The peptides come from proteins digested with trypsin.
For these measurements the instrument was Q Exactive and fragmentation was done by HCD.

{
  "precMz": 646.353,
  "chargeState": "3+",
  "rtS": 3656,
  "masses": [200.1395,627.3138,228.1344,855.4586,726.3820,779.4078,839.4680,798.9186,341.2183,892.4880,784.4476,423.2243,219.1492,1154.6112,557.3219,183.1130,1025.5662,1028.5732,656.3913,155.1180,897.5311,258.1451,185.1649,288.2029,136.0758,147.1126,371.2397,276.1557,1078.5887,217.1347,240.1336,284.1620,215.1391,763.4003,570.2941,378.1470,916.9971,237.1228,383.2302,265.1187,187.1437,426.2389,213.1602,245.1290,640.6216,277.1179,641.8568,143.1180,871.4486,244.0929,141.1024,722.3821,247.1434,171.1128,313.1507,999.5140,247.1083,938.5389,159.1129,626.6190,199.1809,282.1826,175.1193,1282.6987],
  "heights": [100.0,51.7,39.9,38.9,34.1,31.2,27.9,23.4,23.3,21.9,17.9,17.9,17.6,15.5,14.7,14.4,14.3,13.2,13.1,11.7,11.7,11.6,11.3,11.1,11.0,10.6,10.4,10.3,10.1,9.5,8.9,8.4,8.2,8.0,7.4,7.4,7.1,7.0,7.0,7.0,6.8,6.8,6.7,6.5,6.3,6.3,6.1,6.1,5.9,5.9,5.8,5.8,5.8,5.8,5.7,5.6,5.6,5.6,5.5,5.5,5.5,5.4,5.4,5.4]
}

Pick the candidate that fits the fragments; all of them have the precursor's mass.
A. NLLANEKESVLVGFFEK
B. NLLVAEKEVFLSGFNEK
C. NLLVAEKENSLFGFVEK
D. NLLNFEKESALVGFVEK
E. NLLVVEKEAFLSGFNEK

Candidate A.

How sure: almost certain, 99%
Fragment ions: 147.1126 -> y1; 185.1649 -> internal VL-CO; 200.1395 -> a2; 213.1602 -> internal VL; 228.1344 -> b2; 244.0929 -> internal NE; 258.1451 -> y2-H2O; 276.1557 -> y2; 277.1179 -> internal FE; 341.2183 -> b3; 423.2243 -> y3; 570.2941 -> y4; 627.3138 -> y5; 641.8568 -> y11²⁺; 726.3820 -> y6; 763.4003 -> y13²⁺; 798.9186 -> y14²⁺; 839.4680 -> y7; 855.4586 -> y15²⁺; 938.5389 -> y8; 999.5140 -> b9; 1025.5662 -> y9; 1154.6112 -> y10; 1282.6987 -> y11